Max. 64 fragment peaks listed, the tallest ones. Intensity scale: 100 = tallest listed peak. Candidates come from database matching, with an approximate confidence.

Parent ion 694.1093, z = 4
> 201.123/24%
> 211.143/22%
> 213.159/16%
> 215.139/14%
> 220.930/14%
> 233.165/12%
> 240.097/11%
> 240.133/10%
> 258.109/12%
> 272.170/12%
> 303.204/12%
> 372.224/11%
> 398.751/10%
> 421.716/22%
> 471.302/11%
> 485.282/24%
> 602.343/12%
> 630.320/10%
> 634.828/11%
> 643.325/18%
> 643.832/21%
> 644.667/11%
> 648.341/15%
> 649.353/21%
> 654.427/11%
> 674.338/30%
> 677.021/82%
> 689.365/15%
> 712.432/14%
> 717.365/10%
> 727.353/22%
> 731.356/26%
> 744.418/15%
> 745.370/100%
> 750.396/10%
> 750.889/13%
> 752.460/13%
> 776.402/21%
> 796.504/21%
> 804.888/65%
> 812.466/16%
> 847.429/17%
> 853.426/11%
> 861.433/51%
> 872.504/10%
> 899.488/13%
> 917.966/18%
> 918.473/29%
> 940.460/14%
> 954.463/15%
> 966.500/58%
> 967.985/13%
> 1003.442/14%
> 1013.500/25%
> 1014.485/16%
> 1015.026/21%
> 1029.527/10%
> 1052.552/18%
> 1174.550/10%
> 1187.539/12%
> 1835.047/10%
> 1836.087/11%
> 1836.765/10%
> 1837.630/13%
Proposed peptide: KETVSEAPPLLFSDEEEKEAQLGVK
Match confidence: 90%
Precursor error: +0.4 ppm
Neutral mass: 2772.408 Da
Fragment ions: 745.37 [b7], 677.02 [y18 3+], 804.89 [y14 2+], 966.50 [y17 2+], 861.43 [y15 2+], 674.34 [b6], 918.47 [y16 2+ M+1], 731.36 [y13 2+], 201.12 [int. TV], 421.72 [b8 2+], 211.14 [int. PL], 727.35 [b7-H2O], 1015.03 [y18 2+], 1052.55 [b10], 917.97 [y16 2+], 648.34 [b12-NH3 2+], 744.42 [y7], 303.20 [y3], 644.67 [y17 3+], 240.13 [b2-H2O], 630.32 [y11 2+], 872.50 [y8]

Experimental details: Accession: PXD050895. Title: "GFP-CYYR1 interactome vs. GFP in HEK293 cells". This sample is of Homo sapiens origin. Sample conditions: strain: HEK293; material: cell lysate; extract: GFP-Trap affinity pull-down. Digestion protease: trypsin. Mass spectrometer Q Exactive HF-X, fragmentation HCD.